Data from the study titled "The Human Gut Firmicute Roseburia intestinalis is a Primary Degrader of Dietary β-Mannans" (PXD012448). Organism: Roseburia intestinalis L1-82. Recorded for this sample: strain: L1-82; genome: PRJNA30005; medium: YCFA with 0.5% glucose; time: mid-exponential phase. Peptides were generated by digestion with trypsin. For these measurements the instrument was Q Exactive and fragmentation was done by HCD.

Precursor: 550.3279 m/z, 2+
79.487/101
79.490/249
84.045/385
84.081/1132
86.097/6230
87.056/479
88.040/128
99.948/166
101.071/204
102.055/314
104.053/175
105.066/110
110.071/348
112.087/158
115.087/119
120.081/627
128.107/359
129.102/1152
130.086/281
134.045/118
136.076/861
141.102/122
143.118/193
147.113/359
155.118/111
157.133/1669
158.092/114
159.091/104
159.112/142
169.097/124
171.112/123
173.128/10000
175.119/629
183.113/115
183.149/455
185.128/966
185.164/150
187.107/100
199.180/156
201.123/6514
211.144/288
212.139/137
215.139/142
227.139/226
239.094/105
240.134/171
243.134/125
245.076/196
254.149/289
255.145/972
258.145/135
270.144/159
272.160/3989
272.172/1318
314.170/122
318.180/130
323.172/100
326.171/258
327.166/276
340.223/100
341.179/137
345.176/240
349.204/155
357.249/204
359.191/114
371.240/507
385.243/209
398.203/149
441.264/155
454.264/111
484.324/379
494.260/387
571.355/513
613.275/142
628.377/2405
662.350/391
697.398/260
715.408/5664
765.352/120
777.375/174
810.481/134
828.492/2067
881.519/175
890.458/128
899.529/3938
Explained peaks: y1 +R = 175.119; y2 +P = 272.172; y3 +V = 371.240; y4 +L = 484.324; y5 +S = 571.355; y6 +G = 628.377; y7 +S = 715.408; y9 +AL = 899.529; b2 +SI = 201.123; b3 +A = 272.160; b4 +L = 385.243; y1-NH3 = 158.092; y2-NH3 = 255.145; y7-H2O = 697.398; y7-H2O(2+) = 349.204; y9-H2O = 881.519; y9-H2O(2+) = 441.264; b2-H2O = 183.113; b3-H2O = 254.149; b5-H2O = 454.264; a2 = 173.128; a4 = 357.249; int. IA-CO = 157.133; int. IA = 185.128; int. LSG-H2O = 240.134; int. LSG = 258.145; int. LSGS = 345.176; L/I immonium = 86.097; R-NH3 immonium = 112.087
Ranked matches:
  SIALSGSLVPR (0.99)
Chemical formula: C48H86N14O15 | Theoretical neutral mass: 1098.6397 Da | Share of listed intensity explained: 75% | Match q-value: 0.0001 | Protein's organism: Roseburia intestinalis | Observed mass: 1098.641 Da
Probably co-isolated: IPLDPAFAEK/2 at m/z 550.80, with y1 = 147.113; b2 = 211.144; y4 = 494.260; y6 = 662.350; y7 = 777.375; y8 = 890.458